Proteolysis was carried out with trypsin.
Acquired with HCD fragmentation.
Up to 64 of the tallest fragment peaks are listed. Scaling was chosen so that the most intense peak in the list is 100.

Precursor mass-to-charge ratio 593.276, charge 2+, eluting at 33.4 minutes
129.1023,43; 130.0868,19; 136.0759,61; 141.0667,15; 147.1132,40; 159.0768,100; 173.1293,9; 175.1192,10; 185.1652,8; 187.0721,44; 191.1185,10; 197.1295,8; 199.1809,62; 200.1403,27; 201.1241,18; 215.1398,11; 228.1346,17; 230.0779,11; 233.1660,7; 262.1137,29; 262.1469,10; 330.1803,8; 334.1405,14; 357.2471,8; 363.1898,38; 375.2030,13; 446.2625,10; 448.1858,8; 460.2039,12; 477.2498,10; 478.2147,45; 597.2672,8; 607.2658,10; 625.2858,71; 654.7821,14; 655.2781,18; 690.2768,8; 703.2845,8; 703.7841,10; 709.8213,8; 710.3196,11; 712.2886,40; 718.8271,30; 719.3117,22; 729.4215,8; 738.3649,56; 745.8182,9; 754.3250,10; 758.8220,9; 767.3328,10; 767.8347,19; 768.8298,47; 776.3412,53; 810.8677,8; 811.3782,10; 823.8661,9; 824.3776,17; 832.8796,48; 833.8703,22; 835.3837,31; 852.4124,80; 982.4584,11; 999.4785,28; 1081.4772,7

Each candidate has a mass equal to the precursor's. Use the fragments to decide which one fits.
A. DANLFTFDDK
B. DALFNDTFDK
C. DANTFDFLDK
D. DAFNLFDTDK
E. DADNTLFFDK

Pick D, DAFNLFDTDK. Match counts for b and y ions: 4 for A, 4 for B, 3 for C, 10 for D and 3 for E.

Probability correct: 99%
Ion assignments:
mz,ion
147.1132,y1
363.1898,y3
478.2147,y4
625.2858,y5
738.3649,y6
852.4124,y7
999.4785,y8
187.0721,b2
334.1405,b3
448.1858,b4
129.1023,y1-H2O
130.0868,y1-NH3
460.2039,y4-H2O
607.2658,y5-H2O
835.3837,y7-NH3
982.4584,y8-NH3
159.0768,a2
200.1403,internal NL-CO
228.1346,internal NL
375.2030,internal FNL